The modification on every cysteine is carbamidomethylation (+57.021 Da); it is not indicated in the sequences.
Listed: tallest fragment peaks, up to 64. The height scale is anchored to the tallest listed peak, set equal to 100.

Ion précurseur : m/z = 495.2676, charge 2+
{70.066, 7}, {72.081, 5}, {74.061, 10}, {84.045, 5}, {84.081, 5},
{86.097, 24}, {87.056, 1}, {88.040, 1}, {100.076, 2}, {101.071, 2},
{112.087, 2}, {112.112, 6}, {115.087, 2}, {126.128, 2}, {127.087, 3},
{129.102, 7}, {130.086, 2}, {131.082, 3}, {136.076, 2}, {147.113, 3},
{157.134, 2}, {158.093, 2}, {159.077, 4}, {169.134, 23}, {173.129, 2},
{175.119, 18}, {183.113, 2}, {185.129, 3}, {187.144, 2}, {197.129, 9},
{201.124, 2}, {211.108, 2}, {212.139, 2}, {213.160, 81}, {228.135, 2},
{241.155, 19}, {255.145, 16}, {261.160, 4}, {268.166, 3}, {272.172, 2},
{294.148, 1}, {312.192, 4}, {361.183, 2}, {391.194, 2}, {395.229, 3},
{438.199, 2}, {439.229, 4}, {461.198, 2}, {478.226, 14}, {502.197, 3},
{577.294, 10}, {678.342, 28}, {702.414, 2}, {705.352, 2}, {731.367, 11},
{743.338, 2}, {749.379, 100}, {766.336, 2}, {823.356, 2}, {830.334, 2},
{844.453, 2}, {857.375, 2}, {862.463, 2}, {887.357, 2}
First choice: [Delta:H(2)C(2)]-TIATVSTDR
Estimated probability: 80%
Neutral mass: 988.521 Da
Assignments:
- 749.38: y7
- 213.16: a2
- 678.34: y6
- 86.10: Imm-L/I
- 241.16: b2
- 175.12: y1
- 478.23: y4
- 731.37: y7-H2O
- 74.06: Imm-T
- 577.29: y5
- 72.08: Imm-V
- 312.19: b3
- 395.23: b4-H2O
- 185.13: int(IA)
- 844.45: y8-H2O
- 461.20: y4-NH3
- 391.19: y3
- 862.46: y8
- 158.09: y1-NH3
- 112.09: Imm-R-NH3
- 201.12: int(TV)
- 157.13: int(IA-CO)
- 100.08: a1
- 173.13: int(TV-CO)
- 183.11: int(TV-H2O)
- 88.04: Imm-D

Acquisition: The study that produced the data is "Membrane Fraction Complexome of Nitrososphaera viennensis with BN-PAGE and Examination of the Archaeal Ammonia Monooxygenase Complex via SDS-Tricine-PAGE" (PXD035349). Taxon: Nitrososphaera viennensis EN76. The sample: strain: EN76; material: membrane fraction; medium: freshwater medium with ammonium chloride and pyruvate; setting: continuous bioreactor culture; extract: n-dodecyl-beta-D-maltoside solubilised membrane proteins, gel bands. The proteins had been digested by trypsin. Which instrument? Q Exactive HF. Note that fragments of known charge are reported as if singly charged.